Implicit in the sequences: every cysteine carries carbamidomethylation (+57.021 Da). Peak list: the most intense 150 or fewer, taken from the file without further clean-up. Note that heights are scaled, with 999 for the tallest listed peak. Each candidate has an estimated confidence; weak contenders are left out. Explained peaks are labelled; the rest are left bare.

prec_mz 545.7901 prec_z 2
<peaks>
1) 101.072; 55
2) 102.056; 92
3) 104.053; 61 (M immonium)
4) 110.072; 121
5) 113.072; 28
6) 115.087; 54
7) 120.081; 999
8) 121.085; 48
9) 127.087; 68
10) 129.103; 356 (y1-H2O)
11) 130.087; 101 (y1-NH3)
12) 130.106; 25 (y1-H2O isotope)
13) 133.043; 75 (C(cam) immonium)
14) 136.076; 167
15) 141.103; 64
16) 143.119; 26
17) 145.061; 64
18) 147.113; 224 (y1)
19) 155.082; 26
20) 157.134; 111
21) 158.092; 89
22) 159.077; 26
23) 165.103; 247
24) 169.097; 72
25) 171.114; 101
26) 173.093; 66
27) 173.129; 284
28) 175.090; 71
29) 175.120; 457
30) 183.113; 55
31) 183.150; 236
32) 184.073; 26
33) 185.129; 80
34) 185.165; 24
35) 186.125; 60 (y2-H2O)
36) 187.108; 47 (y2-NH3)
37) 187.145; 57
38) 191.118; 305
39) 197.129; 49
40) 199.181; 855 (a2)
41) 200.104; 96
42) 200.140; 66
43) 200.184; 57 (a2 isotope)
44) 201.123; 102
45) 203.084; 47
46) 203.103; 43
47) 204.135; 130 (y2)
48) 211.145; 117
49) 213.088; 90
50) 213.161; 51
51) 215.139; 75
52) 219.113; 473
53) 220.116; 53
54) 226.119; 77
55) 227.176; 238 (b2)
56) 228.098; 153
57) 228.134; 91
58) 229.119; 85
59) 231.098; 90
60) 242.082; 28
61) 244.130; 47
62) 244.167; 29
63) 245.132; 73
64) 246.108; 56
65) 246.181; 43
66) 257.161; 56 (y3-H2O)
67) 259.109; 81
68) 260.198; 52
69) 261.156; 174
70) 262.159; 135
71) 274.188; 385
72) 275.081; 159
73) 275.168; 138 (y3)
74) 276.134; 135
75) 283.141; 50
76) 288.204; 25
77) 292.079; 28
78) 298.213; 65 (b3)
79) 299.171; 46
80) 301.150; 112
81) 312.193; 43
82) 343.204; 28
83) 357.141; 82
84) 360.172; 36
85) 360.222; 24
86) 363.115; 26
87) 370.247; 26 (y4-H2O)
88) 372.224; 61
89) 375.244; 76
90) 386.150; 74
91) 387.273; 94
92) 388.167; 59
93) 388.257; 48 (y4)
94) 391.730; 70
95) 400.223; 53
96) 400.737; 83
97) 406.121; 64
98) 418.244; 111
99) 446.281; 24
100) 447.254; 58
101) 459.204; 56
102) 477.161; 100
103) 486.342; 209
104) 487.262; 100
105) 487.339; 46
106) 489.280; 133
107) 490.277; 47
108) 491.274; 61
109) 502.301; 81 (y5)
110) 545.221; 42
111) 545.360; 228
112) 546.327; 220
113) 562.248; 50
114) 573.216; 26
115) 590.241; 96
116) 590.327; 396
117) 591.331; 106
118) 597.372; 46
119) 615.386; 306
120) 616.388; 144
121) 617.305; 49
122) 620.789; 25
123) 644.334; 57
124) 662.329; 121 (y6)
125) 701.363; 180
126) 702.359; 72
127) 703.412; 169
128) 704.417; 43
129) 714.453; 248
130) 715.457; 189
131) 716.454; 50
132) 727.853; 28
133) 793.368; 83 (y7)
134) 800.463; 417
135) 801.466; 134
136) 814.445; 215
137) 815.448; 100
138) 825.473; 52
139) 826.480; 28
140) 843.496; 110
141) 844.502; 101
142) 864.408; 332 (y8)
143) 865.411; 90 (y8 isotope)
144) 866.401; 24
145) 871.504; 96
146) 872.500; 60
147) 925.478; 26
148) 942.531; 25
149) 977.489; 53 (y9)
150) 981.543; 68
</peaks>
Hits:
* IIAMCNIAGK (99%)
Mods: only the fixed ones | Intensity explained: 20% | Backbone bonds with an ion: 9 of 9 | Taxon: Neurospora crassa | Observed mass: 1089.566 Da

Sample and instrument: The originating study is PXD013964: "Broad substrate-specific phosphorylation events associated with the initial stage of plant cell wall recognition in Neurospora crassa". The analysed material came from Neurospora crassa. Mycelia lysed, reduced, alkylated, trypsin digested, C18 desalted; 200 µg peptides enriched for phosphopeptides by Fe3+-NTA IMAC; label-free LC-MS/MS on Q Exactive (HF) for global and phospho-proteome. Experimental condition: strain: FGSC 2489; genotype: wild type; medium: Vogel's salts, pre-grown on 2% sucrose; treatment: D-xylose; dose: 2 mM; time: 2 minute. Enzyme used for proteolysis: trypsin.